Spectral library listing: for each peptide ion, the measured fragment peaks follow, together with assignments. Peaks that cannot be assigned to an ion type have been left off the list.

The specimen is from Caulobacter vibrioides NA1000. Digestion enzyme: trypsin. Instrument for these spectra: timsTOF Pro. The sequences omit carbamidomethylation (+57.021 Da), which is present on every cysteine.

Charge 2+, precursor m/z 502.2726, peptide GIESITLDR
273.117/0.058 y_2-NH3
300.155/0.038 b_3
369.174/0.055 b_4-H2O
403.228/0.234 y_3
486.269/0.057 y_4-H2O
504.277/0.804 y_4
617.360/0.201 y_5
686.384/0.087 y_6-H2O
704.393/0.834 y_6
815.427/0.323 y_7-H2O
816.407/0.066 y_7-NH3
833.435/1.000 y_7
ID confidence: 99%

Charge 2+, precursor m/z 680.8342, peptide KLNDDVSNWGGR
289.160/0.011 y_3
356.227/0.017 b_3
471.256/0.028 b_4
569.248/0.014 b_5-NH3
589.282/0.026 y_5
671.819/0.060 prec-H2O^2
676.315/0.083 y_6
685.348/0.016 b_6
775.384/0.039 y_7
890.409/0.039 y_8
1005.433/0.034 y_9
1072.513/0.024 b_9
1119.473/0.122 y_10
1232.561/0.029 y_11
1360.658/1.000 prec
ID confidence: 99%

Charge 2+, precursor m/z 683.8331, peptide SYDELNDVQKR
223.105/0.077 a_2
303.211/0.032 y_2
366.127/0.099 b_3
408.139/0.030 int YDE
431.268/0.040 y_3
467.172/0.045 a_4
495.170/0.044 b_4
530.340/0.082 y_4
590.250/0.017 b_5-H2O
608.253/0.058 b_5
645.370/0.081 y_5
742.375/0.037 y_6-NH3
759.407/0.222 y_6
855.474/0.024 y_7-NH3
872.493/0.071 y_7
983.522/0.031 y_8-H2O
1001.535/0.120 y_8
1099.538/0.020 y_9-NH3
1116.561/0.278 y_9
1279.625/0.045 y_10
1366.658/1.000 prec
ID confidence: 99%